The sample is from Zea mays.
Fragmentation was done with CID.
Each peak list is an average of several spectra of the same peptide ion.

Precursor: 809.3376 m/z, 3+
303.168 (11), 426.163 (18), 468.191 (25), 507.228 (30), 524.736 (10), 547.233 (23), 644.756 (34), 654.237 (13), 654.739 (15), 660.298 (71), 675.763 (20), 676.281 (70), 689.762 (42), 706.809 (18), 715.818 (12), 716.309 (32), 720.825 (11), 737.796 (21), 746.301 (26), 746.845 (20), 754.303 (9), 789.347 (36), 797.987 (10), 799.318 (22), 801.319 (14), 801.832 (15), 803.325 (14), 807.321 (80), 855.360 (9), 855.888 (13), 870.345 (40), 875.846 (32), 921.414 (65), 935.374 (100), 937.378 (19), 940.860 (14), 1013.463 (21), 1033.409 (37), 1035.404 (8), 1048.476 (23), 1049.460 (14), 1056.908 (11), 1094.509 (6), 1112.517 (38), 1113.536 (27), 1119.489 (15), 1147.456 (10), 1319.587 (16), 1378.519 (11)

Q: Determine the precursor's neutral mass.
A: In daltons, 2424.991, from (m/z − 1.00728) × 3.

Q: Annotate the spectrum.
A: y3 +AGR at 303.17, y5 +DE at 547.23, y6 +E at 676.28, y7 +M at 807.32, y8 +Q at 935.37, y8^2+ at 468.19, y9 +L at 1048.48, y9^2+ at 524.74, y10 +A at 1119.49, b8 at 799.32, b9 +A at 870.35, b10 +Y at 1033.41, b11 +N at 1147.46, b12^2+ +C(cam) at 654.24, b13 +A at 1378.52, b13^2+ at 689.76, b14^2+ +L at 746.30, b16^2+ +QM at 875.85, y19-NH3^2+ at 1035.40, b14-NH3^2+ at 737.80, b15-H2O^2+ at 801.32, b15-NH3^2+ at 801.83, precursor-H2O^3+ at 803.33, b12^2+ 13C at 654.74

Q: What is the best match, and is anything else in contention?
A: THTGASDEAYNC(cam)ALQMEDEAGR, probability 99%